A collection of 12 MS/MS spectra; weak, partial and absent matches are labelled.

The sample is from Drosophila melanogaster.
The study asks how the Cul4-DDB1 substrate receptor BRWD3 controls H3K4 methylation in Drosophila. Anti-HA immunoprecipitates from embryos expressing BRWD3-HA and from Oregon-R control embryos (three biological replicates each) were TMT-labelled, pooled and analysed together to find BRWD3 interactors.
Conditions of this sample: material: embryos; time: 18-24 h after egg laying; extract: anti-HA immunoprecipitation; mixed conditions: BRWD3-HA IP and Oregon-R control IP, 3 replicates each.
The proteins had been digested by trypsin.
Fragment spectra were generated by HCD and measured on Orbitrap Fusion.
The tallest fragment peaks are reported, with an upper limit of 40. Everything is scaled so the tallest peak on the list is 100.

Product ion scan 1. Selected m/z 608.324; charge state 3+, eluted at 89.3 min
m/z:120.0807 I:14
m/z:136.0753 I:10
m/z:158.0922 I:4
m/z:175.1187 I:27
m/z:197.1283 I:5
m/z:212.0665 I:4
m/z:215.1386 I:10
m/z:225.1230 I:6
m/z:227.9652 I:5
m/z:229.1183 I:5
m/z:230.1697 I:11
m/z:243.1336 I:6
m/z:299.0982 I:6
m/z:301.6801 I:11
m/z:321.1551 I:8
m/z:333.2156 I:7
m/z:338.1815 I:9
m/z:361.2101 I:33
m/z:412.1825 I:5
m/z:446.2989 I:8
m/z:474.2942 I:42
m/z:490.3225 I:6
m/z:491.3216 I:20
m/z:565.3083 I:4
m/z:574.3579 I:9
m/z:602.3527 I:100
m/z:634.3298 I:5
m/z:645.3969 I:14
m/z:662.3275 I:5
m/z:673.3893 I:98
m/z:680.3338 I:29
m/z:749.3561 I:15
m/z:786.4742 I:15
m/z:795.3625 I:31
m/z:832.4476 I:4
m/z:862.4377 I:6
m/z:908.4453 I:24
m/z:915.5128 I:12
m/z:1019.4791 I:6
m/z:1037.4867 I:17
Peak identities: 175.12 (y1); 338.18 (y2); 565.31 (y4); 680.33 (y5); 795.36 (y6); 908.45 (y7); 1037.49 (y8); 361.21 (b1); 474.29 (b2); 602.35 (b3); 673.39 (b4); 786.47 (b5); 915.51 (b6); 158.09 (y1-NH3); 321.16 (y2-NH3); 662.33 (y5-H2O); 1019.48 (y8-H2O); 333.22 (a1); 446.30 (a2); 574.36 (a3); 645.40 (a4); 215.14 (internal LE-CO); 225.12 (internal LE-H2O); 229.12 (internal LD); 243.13 (internal LE); 136.08 (imm. Y); 230.17 (whole tag)
Top candidate: [+229.1629]-MIQALELDS[+27.9949]NLYR (prob. 90%)
Matched intensity: 84%
Cleavages seen: 11 of 12
Residues whose order the peaks leave open: N10-L11

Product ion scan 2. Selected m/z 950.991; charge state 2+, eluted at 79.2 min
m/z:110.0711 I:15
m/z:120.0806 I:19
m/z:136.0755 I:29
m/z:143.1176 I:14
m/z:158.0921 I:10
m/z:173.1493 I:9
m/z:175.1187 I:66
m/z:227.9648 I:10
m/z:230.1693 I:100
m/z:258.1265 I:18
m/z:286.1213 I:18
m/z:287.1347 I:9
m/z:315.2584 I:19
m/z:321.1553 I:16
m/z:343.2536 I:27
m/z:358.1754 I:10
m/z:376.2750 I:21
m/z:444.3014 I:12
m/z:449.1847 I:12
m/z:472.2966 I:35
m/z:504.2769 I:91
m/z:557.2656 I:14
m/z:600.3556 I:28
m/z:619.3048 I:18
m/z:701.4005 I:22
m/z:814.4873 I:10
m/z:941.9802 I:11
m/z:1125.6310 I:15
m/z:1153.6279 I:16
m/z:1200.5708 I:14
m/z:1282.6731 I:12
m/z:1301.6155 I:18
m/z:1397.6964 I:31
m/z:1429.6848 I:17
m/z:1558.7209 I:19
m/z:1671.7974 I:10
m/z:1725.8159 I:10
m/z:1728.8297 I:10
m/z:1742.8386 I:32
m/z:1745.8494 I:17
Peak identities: 175.12 (y1); 504.28 (y4); 619.30 (y5); 1200.57 (y10); 1301.62 (y11); 1429.68 (y12); 1558.72 (y13); 343.25 (b1); 472.30 (b2); 600.36 (b3); 701.40 (b4); 814.49 (b5); 1153.63 (b8); 1282.67 (b9); 1397.70 (b10); 158.09 (y1-NH3); 287.13 (y2-NH3); 315.26 (a1); 444.30 (a2); 1125.63 (a8); 941.98 (precursor-H2O++); 230.17 (whole tag)
Top candidate: [+229.1629]-LEQTLD[-18.0106]ELEDSLER (prob. 60%) or [+229.1629]-LEQTLDE[-18.0106]LEDSLER (prob. 25%)

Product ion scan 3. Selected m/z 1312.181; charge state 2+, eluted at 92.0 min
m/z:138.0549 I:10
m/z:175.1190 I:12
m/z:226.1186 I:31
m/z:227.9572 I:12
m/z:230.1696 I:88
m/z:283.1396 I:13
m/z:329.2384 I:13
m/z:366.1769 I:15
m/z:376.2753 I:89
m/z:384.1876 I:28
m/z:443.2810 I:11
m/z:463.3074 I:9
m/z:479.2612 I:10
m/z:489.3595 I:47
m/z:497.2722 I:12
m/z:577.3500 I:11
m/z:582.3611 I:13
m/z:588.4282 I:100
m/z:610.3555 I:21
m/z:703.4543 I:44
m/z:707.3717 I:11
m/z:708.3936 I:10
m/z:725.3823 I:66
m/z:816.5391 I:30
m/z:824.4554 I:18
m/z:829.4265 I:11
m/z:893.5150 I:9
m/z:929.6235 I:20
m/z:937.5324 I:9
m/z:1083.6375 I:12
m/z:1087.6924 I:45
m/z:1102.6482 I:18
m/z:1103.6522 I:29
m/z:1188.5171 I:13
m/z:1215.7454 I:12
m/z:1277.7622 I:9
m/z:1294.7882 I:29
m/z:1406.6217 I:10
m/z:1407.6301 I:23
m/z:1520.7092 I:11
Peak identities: 376.28 (y1); 463.31 (y2); 577.35 (y3); 708.39 (y4); 1102.65 (y8); 329.24 (b1); 443.28 (b2); 829.43 (b5); 1188.52 (b8); 1406.62 (b10); 230.17 (whole tag); 1103.65 (y8 isotope); 1407.63 (b10 isotope)
Top candidate: [+229.1629]-VNQEEEDDFAIPIALMNSK[+229.1629] via the M+2 peak (prob. 99%)
Matched intensity: 34%
Cleavages seen: 10 of 18
Residues whose order the peaks leave open: Q3-E5, E6-D8, F9-A10, P12-L15

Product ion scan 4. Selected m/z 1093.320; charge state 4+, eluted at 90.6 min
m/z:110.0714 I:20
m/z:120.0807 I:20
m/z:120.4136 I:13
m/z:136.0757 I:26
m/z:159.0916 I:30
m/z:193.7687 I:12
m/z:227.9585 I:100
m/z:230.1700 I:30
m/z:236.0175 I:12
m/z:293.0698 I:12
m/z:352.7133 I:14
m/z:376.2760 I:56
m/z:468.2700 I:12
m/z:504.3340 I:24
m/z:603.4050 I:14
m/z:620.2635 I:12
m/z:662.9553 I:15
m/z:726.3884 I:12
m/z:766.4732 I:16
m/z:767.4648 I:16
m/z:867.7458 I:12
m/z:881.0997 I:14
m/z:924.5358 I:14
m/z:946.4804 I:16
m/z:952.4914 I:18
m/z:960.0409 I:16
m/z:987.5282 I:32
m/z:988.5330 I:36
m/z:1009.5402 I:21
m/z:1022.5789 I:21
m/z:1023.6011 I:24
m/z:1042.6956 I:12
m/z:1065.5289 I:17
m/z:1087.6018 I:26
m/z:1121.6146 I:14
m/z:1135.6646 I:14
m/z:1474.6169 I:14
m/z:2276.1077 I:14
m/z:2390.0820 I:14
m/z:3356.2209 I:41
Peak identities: 376.28 (y1); 504.33 (y2); 603.41 (y3); 766.47 (y4); 1022.58 (y6); 1135.66 (y7); 988.53 (b6); 1087.60 (b7); 952.49 (b15++); 924.54 (b6-CH4SO); 1023.60 (b7-CH4SO); 110.07 (imm. H); 136.08 (imm. Y); 230.17 (whole tag)
Top candidate: [+229.1629]-M[+15.9949]QLELQVPPHDLDAALC[+57.0215]DGLTETEAIQLQQYVQK[+229.1629] via the M+1 peak (prob. 90%)
Matched intensity: 40%
Cleavages seen: 9 of 33
Residues whose order the peaks leave open: M1-Q6, P8-A15, L16-Q27

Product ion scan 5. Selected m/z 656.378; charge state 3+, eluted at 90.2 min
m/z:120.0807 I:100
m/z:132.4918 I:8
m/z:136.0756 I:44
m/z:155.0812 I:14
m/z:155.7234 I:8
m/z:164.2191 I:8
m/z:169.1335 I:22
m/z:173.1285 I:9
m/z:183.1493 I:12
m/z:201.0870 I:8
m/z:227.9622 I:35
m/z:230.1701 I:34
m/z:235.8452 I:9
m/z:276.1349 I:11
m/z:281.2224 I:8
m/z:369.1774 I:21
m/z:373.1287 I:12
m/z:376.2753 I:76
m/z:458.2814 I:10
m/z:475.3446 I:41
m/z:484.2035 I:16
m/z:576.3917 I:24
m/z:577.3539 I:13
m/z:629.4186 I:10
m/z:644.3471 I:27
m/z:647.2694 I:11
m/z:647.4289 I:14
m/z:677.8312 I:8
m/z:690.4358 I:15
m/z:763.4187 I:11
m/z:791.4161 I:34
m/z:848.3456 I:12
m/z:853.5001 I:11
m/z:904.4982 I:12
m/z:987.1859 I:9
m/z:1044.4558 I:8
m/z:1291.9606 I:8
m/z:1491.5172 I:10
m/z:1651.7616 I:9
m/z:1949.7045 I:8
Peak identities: 376.28 (y1); 475.34 (y2); 690.44 (y4); 853.50 (y5); 458.28 (b2); 644.35 (b3); 791.42 (b4); 904.50 (b5); 763.42 (a4); 120.08 (imm. F); 136.08 (imm. Y); 230.17 (whole tag)
Top candidate: [+229.1629]-LDE[+57.0215]FLPIYSQVK[+229.1629] (prob. 75%)

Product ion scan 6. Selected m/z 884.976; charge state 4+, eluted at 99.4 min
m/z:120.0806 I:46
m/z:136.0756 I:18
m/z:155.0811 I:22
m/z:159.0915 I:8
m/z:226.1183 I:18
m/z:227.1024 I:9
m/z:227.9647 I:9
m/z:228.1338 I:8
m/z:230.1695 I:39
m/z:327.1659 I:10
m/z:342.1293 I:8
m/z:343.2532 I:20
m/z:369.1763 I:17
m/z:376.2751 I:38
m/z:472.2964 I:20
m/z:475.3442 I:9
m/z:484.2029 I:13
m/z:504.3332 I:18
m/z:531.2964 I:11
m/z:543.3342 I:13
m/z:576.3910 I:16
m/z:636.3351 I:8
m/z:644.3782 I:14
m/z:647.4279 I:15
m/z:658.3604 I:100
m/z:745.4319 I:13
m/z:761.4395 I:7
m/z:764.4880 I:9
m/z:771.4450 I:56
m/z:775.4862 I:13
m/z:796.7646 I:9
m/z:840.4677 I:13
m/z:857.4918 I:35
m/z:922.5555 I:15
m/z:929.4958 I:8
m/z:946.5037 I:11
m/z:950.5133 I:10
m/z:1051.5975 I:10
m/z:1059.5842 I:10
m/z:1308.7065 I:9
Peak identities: 376.28 (y1); 504.33 (y2); 764.49 (y4); 531.30 (b3); 644.38 (b4); 745.43 (b5); 946.50 (b7); 1059.58 (b8); 327.17 (internal PQT); 120.08 (imm. F); 230.17 (whole tag)
Top candidate: [+229.1629]-ATELTNSLFDQIN[+0.9840]ILPQTPETSEFLQK[+229.1629] (prob. 50%) or [+229.1629]-ATELTNSLFDQINILPQTPETSEFLQK[+229.1629] via the M+1 peak (prob. 20%) or [+229.1629]-ATELTNSLFDQ[+0.9840]INILPQTPETSEFLQK[+229.1629] (prob. 10%) or [+229.1629]-ATELTNSLFDQINILPQ[+0.9840]TPETSEFLQK[+229.1629] (prob. 10%)

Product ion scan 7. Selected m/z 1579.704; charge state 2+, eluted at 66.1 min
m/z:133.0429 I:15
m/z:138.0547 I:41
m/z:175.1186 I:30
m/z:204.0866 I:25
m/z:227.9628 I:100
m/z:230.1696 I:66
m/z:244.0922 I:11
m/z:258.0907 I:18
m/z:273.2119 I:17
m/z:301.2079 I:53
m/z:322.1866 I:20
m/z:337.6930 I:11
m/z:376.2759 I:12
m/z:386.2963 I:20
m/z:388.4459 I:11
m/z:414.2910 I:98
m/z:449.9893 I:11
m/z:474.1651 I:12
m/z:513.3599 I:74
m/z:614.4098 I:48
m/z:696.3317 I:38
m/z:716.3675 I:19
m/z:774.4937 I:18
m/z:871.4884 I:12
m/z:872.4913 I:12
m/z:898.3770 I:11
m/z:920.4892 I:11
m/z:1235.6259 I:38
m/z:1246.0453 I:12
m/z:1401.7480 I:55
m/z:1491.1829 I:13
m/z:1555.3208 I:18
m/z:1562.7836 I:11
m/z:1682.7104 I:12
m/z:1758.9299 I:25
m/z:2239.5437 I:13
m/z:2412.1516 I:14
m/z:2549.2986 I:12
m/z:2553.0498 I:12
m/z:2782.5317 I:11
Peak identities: 175.12 (y1); 322.19 (y2); 696.33 (y6); 301.21 (b1); 414.29 (b2); 513.36 (b3); 614.41 (b4); 871.49 (b6); 273.21 (a1); 386.30 (a2); 474.17 (internal PSC[+57.0215]E); 133.04 (imm. C(cam)); 230.17 (whole tag); 872.49 (b6 isotope)
Top candidate: [+229.1629]-ALVTPC[+57.0215]MPSC[+57.0215]EPVQC[+57.0215]EQEDTSGEFR via the M+2 peak (prob. 85%)
Matched intensity: 48%
Cleavages seen: 8 of 24
Residues whose order the peaks leave open: P5-C6, M7-D19, T20-E23

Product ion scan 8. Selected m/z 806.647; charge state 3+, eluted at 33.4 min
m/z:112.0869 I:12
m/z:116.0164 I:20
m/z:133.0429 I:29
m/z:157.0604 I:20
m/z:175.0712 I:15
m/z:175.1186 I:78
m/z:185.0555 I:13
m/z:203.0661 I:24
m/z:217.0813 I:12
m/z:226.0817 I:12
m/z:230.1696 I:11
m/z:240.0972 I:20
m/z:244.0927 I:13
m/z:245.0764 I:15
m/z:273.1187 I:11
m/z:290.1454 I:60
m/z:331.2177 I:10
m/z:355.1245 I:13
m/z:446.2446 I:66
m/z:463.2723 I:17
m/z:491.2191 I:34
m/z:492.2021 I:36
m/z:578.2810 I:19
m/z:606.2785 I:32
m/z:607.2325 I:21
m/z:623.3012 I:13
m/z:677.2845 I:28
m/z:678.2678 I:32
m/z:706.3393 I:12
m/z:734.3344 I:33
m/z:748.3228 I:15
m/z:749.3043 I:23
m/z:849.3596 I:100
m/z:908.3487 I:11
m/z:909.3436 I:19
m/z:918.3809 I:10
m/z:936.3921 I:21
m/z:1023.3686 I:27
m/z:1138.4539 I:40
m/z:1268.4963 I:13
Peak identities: 175.12 (y1); 290.15 (y2); 492.20 (y4); 607.23 (y5); 678.27 (y6); 749.30 (y7); 909.34 (y8); 331.22 (b1); 446.24 (b2); 606.28 (b3); 734.33 (b4); 849.36 (b5); 936.39 (b6); 1138.45 (b8); 273.12 (y2-NH3); 918.38 (b6-H2O); 578.28 (a3); 706.34 (a4); 157.06 (internal SS-H2O); 175.07 (internal SS); 185.06 (internal DS-H2O); 203.07 (internal DS); 217.08 (internal DE-CO); 244.09 (internal QD); 245.08 (internal DE); 112.09 (imm. R-NH3); 133.04 (imm. C(cam)); 230.17 (whole tag)
Top candidate: [+229.1629]-TDC[+57.0215]QDSSDEQNC[+57.0215]AADSN[+0.9840]DR (prob. 99%)
Matched intensity: 78%
Cleavages seen: 14 of 18
Residues whose order the peaks leave open: S7-D8, E9-N11, S16-N17

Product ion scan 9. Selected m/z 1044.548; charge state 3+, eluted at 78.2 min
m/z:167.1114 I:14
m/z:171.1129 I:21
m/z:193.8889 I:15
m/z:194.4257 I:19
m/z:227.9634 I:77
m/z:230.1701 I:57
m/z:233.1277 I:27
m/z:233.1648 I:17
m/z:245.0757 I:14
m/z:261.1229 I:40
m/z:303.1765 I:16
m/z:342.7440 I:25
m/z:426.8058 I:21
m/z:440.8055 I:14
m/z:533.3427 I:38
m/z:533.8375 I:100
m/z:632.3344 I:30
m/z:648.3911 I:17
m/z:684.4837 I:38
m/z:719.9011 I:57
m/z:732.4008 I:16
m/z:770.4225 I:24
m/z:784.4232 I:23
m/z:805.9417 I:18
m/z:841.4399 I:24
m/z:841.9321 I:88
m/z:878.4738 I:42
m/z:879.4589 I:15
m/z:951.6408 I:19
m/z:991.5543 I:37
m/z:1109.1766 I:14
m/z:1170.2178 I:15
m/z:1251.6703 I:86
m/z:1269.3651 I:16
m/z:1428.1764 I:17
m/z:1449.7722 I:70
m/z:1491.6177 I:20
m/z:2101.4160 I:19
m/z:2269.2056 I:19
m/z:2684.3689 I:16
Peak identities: 303.18 (y2); 632.33 (y5); 878.47 (y7); 991.55 (y8); 1251.67 (y10); 1449.77 (y12); 684.48 (b2); 342.74 (b2++); 440.81 (b4++); 951.64 (b5); 533.84 (b6++); 719.90 (b9++); 784.42 (b10++); 841.93 (b11++); 171.11 (internal VA); 233.13 (internal PY-CO); 245.08 (internal ED); 261.12 (internal PY); 230.17 (whole tag)
Top candidate: [+229.1629]-PK[+229.1629]PVAN[+0.9840]QEDEDPTPYLFVSLEQR (prob. 70%) or [+229.1629]-PK[+229.1629]PVANQ[+0.9840]EDEDPTPYLFVSLEQR (prob. 30%)

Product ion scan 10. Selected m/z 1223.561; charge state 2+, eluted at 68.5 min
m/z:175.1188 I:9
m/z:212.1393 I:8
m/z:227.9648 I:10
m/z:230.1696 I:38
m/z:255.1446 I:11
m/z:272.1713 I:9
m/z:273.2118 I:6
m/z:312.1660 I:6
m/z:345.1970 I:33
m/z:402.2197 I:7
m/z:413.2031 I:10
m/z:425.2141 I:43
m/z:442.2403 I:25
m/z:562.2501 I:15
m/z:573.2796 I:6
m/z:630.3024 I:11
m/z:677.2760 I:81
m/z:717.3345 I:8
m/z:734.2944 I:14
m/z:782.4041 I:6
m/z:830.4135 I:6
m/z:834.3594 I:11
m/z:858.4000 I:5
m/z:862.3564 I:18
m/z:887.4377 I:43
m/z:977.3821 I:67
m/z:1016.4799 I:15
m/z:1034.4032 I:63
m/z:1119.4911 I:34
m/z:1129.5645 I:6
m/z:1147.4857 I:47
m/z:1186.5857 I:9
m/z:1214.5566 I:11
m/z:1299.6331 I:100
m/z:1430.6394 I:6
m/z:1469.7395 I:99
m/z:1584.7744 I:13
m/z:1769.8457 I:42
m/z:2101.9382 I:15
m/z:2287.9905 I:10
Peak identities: 175.12 (y1); 272.17 (y2); 442.24 (y4); 573.28 (y5); 630.30 (y6); 717.33 (y7); 830.41 (y8); 887.44 (y9); 1016.48 (y10); 1129.56 (y11); 1186.59 (y12); 1299.63 (y13); 1469.74 (y15); 1584.77 (y16); 1769.85 (y18); 2101.94 (y21); 345.20 (b1); 402.22 (b2); 562.25 (b3); 677.28 (b4); 734.29 (b5); 862.36 (b6); 977.38 (b7); 1034.40 (b8); 1147.49 (b9); 1430.64 (b12); 255.14 (y2-NH3); 312.17 (y3-NH3); 425.21 (y4-NH3); 834.36 (a6); 1119.49 (a9); 1214.56 (precursor-H2O++); 413.20 (internal P[+15.9949]GLE); 230.17 (whole tag)
Top candidate: [+229.1629]-DGC[+57.0215]DGQDGIP[+15.9949]GLEGLSGMP[+15.9949]GPR (prob. 75%)

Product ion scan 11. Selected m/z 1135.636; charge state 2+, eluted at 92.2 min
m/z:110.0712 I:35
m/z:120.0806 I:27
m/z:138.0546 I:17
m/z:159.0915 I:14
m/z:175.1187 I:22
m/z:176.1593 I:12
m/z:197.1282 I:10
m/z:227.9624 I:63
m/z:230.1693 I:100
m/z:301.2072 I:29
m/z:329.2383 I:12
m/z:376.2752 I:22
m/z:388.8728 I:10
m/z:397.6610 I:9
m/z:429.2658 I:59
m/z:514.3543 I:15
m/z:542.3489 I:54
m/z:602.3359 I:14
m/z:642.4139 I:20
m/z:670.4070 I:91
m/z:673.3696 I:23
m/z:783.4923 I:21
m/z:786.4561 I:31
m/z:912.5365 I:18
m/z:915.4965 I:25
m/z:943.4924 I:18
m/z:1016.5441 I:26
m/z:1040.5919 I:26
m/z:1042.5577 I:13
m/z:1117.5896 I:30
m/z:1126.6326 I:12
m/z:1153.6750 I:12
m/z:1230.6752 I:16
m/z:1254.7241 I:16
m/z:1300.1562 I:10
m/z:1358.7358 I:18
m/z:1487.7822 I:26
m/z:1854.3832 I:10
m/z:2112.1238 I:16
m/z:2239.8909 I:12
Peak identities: 376.28 (y1); 602.34 (y3); 673.37 (y4); 786.46 (y5); 915.50 (y6); 1016.54 (y7); 1117.59 (y8); 1230.68 (y9); 1358.74 (y10); 1487.78 (y11); 301.21 (b1); 429.27 (b2); 542.35 (b3); 670.41 (b4); 783.49 (b5); 912.54 (b6); 1040.59 (b7); 1153.68 (b8); 1254.72 (b9); 514.35 (a3); 642.41 (a4); 1126.63 (precursor-H2O++); 230.17 (whole tag)
Top candidate: [+229.1629]-AQLQIEQLTTELAN[-17.0265]EK[+229.1629] (prob. 75%)

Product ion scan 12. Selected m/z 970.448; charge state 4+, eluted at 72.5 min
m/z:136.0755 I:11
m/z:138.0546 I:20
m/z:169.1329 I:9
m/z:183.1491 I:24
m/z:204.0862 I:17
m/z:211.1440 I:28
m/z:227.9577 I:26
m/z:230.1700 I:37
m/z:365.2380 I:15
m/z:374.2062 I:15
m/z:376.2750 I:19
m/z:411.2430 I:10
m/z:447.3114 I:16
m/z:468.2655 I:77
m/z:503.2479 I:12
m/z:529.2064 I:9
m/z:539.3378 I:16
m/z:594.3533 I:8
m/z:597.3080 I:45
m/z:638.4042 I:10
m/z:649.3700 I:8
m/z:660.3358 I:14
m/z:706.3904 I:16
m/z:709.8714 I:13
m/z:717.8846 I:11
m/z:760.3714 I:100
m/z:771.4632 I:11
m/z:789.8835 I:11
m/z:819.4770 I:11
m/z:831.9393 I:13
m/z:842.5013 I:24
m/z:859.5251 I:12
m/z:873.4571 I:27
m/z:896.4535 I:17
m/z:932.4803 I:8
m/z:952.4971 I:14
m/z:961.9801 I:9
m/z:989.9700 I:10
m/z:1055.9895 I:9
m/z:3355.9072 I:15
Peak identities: 376.28 (y1); 447.31 (y2); 649.37 (y4); 706.39 (y5); 819.48 (y6); 660.34 (b7++); 709.87 (b8++); 789.88 (b9++); 230.17 (whole tag)
Top candidate: [+229.1629]-C[+57.0215]NDK[+229.1629]DLDVC[+57.0215]VNGEC[+57.0215]MPVGC[+57.0215]DMMLGSDAK[+229.1629] via the M+1 peak (prob. 75%) or [+229.1629]-C[+57.0215]NDK[+229.1629]DLDVC[+57.0215]VN[+0.9840]GEC[+57.0215]MPVGC[+57.0215]DMMLGSDAK[+229.1629] (prob. 15%)